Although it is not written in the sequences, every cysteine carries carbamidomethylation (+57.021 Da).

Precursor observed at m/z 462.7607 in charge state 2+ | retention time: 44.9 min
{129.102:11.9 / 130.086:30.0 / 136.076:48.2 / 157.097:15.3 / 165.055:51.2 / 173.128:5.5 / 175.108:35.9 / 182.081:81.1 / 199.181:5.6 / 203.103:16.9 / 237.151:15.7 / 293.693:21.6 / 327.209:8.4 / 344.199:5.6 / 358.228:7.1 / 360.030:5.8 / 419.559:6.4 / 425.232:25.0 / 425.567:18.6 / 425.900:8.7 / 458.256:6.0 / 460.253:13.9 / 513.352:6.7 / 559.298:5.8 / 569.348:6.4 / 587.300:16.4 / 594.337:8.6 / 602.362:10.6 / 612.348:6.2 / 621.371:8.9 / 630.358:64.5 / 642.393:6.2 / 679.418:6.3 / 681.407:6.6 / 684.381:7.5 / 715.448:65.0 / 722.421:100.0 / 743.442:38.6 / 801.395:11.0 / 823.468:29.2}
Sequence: TTTRLGIY
Confidence in the match: 99%
Molecular formula: C41H69N11O13
Calculated monoisotopic mass: 923.5076 Da
Matched intensity: 61%
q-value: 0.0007
Species: Homo sapiens
Neutral mass: 923.507 Da
Order not shown by the fragments: L5-G6
Ion assignments: [(136.08, "Y immonium"), (175.11, "a2+"), (182.08, "y1+"), (203.10, "b2+"), (460.25, "b4+"), (602.36, "a6+"), (612.35, "b6-H2O+"), (621.37, "y5+"), (630.36, "b6+"), (715.45, "a7+"), (722.42, "y6+"), (743.44, "b7+"), (823.47, "y7+")]

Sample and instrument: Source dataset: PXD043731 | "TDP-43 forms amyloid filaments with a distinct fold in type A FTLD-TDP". Organism: Homo sapiens. Protease for the digest: chymotrypsin. MS/MS on Orbitrap Eclipse, fragmentation by HCD.